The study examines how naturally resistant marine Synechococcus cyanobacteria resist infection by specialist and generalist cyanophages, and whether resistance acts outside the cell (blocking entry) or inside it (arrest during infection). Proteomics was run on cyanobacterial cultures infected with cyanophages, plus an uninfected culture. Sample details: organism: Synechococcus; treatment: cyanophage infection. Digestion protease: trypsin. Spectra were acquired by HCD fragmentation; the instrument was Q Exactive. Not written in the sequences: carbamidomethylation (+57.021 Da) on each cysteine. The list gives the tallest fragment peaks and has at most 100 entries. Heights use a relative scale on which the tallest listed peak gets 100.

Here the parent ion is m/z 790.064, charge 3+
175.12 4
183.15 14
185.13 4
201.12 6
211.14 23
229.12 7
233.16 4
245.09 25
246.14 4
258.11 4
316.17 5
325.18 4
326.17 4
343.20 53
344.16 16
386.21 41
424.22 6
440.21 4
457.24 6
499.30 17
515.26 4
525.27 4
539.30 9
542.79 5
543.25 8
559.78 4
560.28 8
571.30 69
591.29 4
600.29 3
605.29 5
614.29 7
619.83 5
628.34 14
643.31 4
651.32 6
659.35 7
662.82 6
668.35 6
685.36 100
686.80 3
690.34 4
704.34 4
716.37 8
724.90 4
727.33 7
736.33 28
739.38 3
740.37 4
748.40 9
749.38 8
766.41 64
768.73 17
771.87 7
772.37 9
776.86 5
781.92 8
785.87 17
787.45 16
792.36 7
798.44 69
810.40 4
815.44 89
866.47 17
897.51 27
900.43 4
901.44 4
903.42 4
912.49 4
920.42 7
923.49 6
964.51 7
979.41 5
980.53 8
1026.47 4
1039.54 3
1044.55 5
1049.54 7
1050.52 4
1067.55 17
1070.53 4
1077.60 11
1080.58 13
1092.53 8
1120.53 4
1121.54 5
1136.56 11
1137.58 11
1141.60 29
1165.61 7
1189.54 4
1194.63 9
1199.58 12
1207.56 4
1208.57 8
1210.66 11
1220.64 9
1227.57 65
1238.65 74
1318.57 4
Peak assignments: 685.36 (y7) | 798.44 (y8) | 571.30 (y11++) | 1227.57 (b12) | 386.21 (y4) | 1141.60 (y11) | 736.33 (b14++) | 897.51 (y9) | 245.09 (int. PM(+15.99)) | 211.14 (int. LP) | 1067.55 (b11) | 866.47 (b8) | 768.73 (p-CH4SO+++) | 499.30 (y5) | 785.87 (b15++) | 344.16 (int. PM(+15.99)V) | 628.34 (y6) | 183.15 (int. LP-CO) | 1199.58 (a12) | 1077.60 (y11-CH4SO) | 539.30 (y11-CH4SO++) | 749.38 (b7-H2O) | 614.29 (b12++) | 727.33 (b14-H2O++) | 1049.54 (b11-H2O) | 229.12 (b2) | 651.32 (y12++) | 662.82 (b13++) | 201.12 (a2) | 457.24 (int. PM(+15.99)VI) | 923.49 (b9) | 605.29 (b12-H2O++) | 1044.55 (y10) | 776.86 (b15-H2O++) | 1050.52 (b11-NH3) | 325.18 (int. LPGG) | 643.31 (int. PM(+15.99)VIGE) | 175.12 (y1) | 1070.53 (y21++) | 525.27 (b11-H2O++)
Call: VEGERPVVGGSCPM(+15.99)VIGELPGGR [confident, 99%]
Mods: oxidation on M14
Bond coverage: 13 of 22
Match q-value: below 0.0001
Probably mixed in: RLPEGYVPPAGTPLN/2 at m/z 790.92, with 246.14 (y2) | 343.20 (y3) | 716.37 (b6) | 766.41 (y8) | 815.44 (b7) | 912.49 (b8) | 1080.58 (b10) | 1238.65 (b12)